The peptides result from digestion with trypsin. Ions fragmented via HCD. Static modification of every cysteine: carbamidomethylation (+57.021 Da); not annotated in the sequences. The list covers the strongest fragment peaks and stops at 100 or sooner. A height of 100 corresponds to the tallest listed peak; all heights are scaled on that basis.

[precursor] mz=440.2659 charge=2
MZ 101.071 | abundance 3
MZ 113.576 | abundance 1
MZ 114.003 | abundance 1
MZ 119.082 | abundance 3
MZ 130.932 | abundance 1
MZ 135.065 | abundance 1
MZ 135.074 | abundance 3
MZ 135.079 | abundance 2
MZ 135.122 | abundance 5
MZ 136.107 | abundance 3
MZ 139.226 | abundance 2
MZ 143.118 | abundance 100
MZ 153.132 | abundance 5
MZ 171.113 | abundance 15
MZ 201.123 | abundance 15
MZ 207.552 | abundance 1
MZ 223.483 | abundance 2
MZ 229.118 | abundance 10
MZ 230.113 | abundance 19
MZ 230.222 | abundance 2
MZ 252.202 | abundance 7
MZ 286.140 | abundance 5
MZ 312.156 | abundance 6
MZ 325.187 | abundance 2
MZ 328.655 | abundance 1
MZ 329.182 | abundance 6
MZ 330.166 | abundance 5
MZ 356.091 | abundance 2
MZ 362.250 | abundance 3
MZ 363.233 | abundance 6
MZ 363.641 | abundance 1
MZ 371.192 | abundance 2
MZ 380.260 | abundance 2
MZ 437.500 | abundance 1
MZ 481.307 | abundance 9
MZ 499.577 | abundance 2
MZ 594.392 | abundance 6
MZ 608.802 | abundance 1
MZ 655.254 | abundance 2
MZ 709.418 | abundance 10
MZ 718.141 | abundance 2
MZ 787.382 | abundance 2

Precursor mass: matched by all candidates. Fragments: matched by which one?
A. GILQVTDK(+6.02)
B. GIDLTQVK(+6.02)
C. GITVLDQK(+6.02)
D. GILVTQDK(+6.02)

B, namely GIDLTQVK(+6.02).

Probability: 0.99
Peak identities: imm Q (101.071), y1-H2O (135.122), y1-NH3 (136.107), a2 (143.118), y1 (153.132), b2 (171.113), internal ID-CO (201.123), internal ID (229.118), internal TQ (230.113), y2 (252.202), b3 (286.140), internal DLT-H2O (312.156), internal TQV (329.182), internal DLT (330.166), y3-H2O (362.250), y3-NH3 (363.233), y3 (380.260), y4 (481.307), y5 (594.392), y6 (709.418)